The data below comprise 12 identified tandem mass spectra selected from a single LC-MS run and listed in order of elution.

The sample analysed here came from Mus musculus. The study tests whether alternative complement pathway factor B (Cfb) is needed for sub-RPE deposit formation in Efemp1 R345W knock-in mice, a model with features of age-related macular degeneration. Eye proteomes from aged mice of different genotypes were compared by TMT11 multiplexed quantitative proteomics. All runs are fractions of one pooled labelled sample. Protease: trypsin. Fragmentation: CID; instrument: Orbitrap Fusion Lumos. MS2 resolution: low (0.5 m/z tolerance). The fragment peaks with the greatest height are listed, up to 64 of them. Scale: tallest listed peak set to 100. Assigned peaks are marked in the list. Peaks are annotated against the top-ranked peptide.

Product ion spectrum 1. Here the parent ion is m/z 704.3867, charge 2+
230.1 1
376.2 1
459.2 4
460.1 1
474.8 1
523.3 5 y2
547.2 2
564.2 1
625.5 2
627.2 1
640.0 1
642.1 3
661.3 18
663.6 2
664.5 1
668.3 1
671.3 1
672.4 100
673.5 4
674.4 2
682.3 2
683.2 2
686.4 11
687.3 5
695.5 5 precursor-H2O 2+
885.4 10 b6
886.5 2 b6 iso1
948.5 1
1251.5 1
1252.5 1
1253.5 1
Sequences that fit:
1. (tmt)-TEGRPDM(ox)K(tmt), very likely, 90%
Elemental formula: C53[13C]8H104N14[15N]2O19S | Protein match: Apolipoprotein M (Apom, Q9Z1R3) | Measured neutral mass: 1406.759 Da

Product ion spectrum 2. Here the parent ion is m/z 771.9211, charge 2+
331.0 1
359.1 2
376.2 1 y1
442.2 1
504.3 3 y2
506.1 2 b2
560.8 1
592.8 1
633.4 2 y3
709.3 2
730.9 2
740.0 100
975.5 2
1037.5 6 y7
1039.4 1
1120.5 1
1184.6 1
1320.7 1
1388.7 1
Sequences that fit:
1. (tmt)-EM(ox)PAVHEQK(tmt), very likely, 90%
Elemental formula: C61[13C]8H113N15[15N]2O20S | Protein match: Triadin (Trdn, E9Q9K5) | Measured neutral mass: 1541.828 Da

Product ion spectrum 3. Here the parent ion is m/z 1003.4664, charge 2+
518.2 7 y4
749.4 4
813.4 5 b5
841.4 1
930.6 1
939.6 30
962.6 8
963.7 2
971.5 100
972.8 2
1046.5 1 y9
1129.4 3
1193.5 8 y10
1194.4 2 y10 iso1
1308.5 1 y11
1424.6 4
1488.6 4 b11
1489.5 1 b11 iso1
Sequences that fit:
1. (tmt)-HM(ox)ALDM(ox)GNEIDTQNR, very likely, 90%
Elemental formula: C77[13C]4H133N24[15N]O30S2 | Protein match: Synaptosomal-associated protein 25 (Snap25, P60879) | Measured neutral mass: 2004.918 Da

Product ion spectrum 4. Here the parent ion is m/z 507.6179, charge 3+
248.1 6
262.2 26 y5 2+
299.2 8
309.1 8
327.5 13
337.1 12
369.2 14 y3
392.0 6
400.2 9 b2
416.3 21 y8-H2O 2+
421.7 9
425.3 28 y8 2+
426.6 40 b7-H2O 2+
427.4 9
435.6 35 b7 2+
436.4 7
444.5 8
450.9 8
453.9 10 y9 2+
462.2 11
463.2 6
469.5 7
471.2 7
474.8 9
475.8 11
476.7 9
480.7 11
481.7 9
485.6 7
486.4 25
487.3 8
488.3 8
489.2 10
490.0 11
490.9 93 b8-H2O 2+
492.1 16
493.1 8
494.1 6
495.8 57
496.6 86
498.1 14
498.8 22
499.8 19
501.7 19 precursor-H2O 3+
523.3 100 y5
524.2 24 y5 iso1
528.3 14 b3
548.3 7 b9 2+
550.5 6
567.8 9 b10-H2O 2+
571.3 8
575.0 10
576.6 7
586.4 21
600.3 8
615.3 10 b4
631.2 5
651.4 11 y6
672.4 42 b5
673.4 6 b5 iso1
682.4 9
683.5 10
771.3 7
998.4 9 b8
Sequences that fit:
1. (tmt)-AVQSGPTQPGPPR, near certain, 99%
Elemental formula: C63[13C]4H110N19[15N]O20 | Protein match: PHD finger protein 23 (Phf23, Q8BSN5) | Measured neutral mass: 1519.832 Da

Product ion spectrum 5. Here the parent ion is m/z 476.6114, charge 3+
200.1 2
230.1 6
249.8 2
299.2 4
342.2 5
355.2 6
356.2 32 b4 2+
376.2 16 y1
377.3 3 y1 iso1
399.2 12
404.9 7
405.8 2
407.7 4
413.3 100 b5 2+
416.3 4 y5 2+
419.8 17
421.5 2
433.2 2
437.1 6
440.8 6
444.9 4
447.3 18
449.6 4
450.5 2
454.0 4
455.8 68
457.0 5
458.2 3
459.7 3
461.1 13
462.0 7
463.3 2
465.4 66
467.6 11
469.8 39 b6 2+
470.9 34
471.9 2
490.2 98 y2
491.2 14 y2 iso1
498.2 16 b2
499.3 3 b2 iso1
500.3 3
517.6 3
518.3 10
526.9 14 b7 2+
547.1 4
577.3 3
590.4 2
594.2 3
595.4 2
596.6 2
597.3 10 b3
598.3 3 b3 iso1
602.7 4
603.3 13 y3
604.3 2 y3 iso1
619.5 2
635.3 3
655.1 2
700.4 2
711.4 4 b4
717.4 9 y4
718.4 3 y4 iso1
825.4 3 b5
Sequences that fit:
1. (tmt)-MHVNNINK(tmt), near certain, 99%
Elemental formula: C56[13C]8H108N16[15N]2O16S | Protein match: N-acetylated-alpha-linked acidic dipeptidase 2 (Naalad2, Q9CZR2) | Measured neutral mass: 1426.812 Da

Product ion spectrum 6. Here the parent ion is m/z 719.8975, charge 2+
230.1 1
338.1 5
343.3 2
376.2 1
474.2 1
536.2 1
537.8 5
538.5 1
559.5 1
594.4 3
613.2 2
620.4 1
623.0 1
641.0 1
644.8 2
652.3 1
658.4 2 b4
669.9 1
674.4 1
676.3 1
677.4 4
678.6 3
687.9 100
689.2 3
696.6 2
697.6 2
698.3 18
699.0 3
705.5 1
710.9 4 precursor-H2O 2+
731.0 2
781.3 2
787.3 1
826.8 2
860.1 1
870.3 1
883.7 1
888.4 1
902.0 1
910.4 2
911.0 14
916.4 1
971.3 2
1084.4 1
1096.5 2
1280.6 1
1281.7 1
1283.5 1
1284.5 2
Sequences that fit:
1. (tmt)-LSVEEEM(ox)K(tmt), very likely, 90%
Elemental formula: C56[13C]8H109N11[15N]2O21S | Protein match: BTB/POZ domain-containing protein KCTD8 (Kctd8, Q50H33) | Measured neutral mass: 1437.780 Da

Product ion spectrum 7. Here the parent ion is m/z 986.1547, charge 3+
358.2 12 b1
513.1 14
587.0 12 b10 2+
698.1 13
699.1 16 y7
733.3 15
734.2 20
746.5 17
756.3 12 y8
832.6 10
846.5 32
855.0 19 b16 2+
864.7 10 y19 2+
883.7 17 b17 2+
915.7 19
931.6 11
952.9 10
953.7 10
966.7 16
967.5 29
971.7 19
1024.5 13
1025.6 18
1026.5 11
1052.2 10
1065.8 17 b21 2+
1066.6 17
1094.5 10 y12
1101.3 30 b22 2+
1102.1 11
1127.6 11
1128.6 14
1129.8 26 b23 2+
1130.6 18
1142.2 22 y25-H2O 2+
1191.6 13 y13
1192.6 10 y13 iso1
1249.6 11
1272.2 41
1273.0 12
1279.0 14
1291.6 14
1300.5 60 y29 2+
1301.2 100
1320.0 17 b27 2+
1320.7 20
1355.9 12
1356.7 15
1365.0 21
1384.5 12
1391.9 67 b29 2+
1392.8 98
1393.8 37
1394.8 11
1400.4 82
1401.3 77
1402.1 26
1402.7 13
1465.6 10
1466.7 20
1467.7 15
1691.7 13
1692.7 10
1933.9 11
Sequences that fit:
1. (tmt)-QGPSGSSGERGPPGPMGPPGLAGPPGESGR, very likely, 90%
Elemental formula: C121[13C]4H199N38[15N]O42S | Protein match: Collagen alpha-1(I) chain (Col1a1, P11087) | Measured neutral mass: 2955.442 Da

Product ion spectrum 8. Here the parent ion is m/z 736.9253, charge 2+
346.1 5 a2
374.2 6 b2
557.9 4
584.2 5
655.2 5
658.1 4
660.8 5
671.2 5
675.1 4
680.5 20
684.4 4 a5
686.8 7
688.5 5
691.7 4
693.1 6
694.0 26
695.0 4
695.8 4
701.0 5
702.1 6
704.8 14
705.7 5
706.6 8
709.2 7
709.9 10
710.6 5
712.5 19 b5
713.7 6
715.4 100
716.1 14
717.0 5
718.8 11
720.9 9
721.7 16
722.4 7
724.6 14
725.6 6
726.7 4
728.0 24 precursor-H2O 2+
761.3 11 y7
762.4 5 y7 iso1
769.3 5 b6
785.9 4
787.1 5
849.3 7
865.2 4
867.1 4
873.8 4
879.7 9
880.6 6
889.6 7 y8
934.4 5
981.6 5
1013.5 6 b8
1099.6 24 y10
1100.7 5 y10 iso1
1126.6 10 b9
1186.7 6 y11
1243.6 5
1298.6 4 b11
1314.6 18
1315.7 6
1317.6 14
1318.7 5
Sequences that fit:
1. (tmt)-GSPLQGPFLTAR, near certain, 99%
Elemental formula: C64[13C]4H110N17[15N]O18 | Protein match: Matrix metalloproteinase-9 (Mmp9, P41245) | Measured neutral mass: 1471.836 Da

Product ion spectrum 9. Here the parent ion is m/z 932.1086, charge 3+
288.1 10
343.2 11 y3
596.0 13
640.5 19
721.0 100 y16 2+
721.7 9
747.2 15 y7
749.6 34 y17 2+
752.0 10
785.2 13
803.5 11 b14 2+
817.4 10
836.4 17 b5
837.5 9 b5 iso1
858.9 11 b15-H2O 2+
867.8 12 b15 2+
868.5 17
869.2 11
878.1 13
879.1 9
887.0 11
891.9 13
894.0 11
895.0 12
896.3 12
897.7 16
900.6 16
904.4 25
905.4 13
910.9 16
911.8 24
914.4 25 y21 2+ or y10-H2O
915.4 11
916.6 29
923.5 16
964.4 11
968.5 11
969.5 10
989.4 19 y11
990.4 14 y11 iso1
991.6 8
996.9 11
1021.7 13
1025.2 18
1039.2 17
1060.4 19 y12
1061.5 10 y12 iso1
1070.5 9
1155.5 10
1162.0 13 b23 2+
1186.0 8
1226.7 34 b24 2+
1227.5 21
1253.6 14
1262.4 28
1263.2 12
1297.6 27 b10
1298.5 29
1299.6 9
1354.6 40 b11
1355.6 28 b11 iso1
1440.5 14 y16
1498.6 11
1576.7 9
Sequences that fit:
1. (tmt)-SMFLQMGTTAGPPGEAGGGAGM(ox)AEAPR, very likely, 90%
Elemental formula: C114[13C]4H189N32[15N]O39S3 | Protein match: Neurabin-2 (Ppp1r9b, Q6R891) | Measured neutral mass: 2793.304 Da

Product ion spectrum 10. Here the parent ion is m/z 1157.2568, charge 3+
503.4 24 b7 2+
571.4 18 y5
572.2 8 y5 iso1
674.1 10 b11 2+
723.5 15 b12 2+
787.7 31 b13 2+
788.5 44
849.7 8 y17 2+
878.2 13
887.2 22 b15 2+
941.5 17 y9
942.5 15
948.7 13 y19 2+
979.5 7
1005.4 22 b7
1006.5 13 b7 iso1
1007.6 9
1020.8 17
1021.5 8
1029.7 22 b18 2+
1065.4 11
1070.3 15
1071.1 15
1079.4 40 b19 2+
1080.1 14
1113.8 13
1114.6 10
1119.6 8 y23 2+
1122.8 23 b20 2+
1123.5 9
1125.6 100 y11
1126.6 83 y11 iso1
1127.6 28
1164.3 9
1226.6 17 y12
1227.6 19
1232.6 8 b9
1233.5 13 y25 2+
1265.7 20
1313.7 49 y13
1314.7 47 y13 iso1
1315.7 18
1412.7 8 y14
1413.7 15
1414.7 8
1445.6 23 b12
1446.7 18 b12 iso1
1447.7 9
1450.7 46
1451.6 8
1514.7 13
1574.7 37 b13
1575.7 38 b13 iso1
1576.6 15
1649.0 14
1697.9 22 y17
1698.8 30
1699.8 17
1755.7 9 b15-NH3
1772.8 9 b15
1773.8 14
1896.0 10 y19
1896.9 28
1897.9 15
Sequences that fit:
1. (tmt)-RDTSSNDINGGVEPTPSTVSTPSPSADLLGLR, very likely, 90%
Elemental formula: C142[13C]4H242N41[15N]O55 | Protein match: AP-2 complex subunit alpha-1 (Ap2a1, P17426) | Measured neutral mass: 3468.749 Da

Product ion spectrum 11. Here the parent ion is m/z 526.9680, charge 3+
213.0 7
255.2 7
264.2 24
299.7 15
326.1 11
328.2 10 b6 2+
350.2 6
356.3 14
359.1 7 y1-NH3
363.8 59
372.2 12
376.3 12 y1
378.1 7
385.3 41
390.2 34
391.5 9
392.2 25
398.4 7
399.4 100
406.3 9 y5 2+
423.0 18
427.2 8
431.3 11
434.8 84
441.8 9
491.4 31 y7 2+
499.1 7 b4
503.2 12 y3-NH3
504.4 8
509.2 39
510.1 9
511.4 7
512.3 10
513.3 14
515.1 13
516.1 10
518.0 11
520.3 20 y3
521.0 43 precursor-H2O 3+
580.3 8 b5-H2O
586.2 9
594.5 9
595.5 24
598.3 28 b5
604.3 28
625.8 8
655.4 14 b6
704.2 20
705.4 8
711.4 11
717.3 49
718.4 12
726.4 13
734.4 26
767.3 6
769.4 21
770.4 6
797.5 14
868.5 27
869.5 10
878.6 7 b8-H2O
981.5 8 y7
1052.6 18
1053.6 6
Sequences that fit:
1. (ac)-ELTLVGLQYSGK(tmt), very likely, 90%
Elemental formula: C69[13C]4H120N15[15N]O22 | Measured neutral mass: 1577.882 Da

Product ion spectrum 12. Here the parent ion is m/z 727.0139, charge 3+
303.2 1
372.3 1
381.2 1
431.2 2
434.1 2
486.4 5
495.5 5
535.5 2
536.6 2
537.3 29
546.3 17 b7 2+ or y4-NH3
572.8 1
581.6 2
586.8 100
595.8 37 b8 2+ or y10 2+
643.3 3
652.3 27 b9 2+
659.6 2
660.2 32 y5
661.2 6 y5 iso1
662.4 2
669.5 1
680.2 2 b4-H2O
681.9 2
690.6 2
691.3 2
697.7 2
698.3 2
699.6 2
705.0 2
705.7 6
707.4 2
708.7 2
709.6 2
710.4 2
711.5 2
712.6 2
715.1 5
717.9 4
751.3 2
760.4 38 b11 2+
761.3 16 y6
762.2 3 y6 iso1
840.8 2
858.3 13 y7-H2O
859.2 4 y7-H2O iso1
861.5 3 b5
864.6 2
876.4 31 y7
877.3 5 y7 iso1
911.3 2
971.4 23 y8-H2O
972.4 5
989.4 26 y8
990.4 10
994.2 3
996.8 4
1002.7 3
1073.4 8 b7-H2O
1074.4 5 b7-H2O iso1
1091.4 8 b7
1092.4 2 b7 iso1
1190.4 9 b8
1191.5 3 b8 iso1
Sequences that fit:
1. (tmt)-SMSYYETVLDTPEMQR, near certain, 99%
Elemental formula: C91[13C]4H148N21[15N]O32S2 | Measured neutral mass: 2178.020 Da